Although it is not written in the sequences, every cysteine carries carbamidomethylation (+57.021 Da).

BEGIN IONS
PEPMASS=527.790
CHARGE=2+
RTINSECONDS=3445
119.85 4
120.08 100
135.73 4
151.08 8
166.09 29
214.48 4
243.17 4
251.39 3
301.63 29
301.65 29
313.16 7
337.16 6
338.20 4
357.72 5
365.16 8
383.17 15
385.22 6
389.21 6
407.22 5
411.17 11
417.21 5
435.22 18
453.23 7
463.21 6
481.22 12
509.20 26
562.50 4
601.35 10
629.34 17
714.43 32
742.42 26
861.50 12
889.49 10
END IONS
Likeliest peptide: IDRPFIFF
Estimated probability: 0.95
Other candidates: none
Modifications: none | Theoretical neutral mass: 1053.5648 Da | Matched intensity: 53% | Backbone bonds with an ion: 4 of 7 | Organism: Xenopus laevis | Neutral mass: 1053.565 Da | Specificity: one end was not made by the enzyme | Order not shown by the fragments: I1-R3, P4-F5
Ion assignments: 120.08: imm. F; 166.09: y1; 313.16: y2; 385.22: b3; 601.35: a5; 629.34: b5; 714.43: a6; 742.42: b6; 861.50: a7; 889.49: b7

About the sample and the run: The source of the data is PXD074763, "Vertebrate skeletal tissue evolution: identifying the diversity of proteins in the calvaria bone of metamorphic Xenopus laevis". The sample material stems from Xenopus laevis. The sample: material: calvaria bone (frontoparietal); time: stage NF60 (metamorphic tadpole). Protein cleavage by trypsin. MS/MS on Q Exactive HF-X, fragmentation by HCD.